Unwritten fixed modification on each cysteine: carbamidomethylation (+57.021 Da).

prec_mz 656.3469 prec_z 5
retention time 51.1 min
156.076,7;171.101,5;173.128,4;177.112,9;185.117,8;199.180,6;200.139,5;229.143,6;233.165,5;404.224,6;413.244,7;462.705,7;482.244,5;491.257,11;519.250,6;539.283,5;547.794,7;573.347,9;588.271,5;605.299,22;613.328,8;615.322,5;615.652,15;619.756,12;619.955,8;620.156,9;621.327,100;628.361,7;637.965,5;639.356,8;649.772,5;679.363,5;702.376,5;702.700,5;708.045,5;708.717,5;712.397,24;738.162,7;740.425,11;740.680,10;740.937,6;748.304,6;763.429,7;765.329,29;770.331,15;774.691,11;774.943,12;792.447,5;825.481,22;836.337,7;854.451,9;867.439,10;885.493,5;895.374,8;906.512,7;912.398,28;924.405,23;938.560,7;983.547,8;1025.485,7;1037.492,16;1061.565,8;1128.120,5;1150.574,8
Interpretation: QKVHCLNTLFSKLQINQSIIFCNSTQR, highly likely, 90%
Elemental formula: C142H233N43O42S2 | Calculated mass: 3276.6860 Da | Bonds covered: 8 of 26 | Protein's organism: Drosophila melanogaster
Peak labels: 621.327 b10^2; 765.329 y6; 912.398 y7; 605.299 y5; 491.257 y4; 1061.565 b18-18^2; 895.374 y7-17; 1025.485 y8; 547.794 b9^2; 748.304 y6-17; 404.224 y3; 539.283 b9-17^2; 482.244 b8-18^2; 588.271 y5-17

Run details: Species of origin: Drosophila melanogaster. The sample: material: ovary; extract: streptavidin-enriched biotinylated peptides. The proteins had been digested by trypsin. Spectra were recorded on Orbitrap Eclipse using HCD fragmentation.